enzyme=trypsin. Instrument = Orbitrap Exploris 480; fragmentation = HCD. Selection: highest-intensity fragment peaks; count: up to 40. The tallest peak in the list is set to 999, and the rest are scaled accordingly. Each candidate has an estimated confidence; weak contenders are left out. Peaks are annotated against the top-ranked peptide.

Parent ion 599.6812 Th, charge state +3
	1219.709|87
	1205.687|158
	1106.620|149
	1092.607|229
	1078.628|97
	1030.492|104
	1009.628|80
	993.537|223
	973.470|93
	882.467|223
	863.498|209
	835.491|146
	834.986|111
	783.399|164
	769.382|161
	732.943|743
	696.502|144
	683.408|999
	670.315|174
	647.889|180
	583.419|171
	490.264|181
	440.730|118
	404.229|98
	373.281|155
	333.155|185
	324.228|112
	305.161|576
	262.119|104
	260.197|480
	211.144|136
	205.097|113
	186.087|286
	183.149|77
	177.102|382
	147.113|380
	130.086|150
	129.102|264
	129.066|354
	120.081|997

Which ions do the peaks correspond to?
immonium F = 120.081, b2 = 129.066, y1-H2O = 129.102, y1-NH3 = 130.086, y1 = 147.113, internal GF-CO = 177.102, internal IP-CO = 183.149, b3 = 186.087, internal GF = 205.097, internal IP = 211.144, y2 = 260.197, internal GGF = 262.119, a4 = 305.161, internal IPL = 324.228, b4 = 333.155, y3 = 373.281, y5 = 583.419, y11++ = 647.889, y12++ = 683.408, y6 = 696.502, y13++ = 732.943, y15++ = 834.986, y15++ iso1 = 835.491, y16++ = 863.498, y9 = 1009.628

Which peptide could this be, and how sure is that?
AGGFVAERPTDIPLILK
Confidence: high, 99%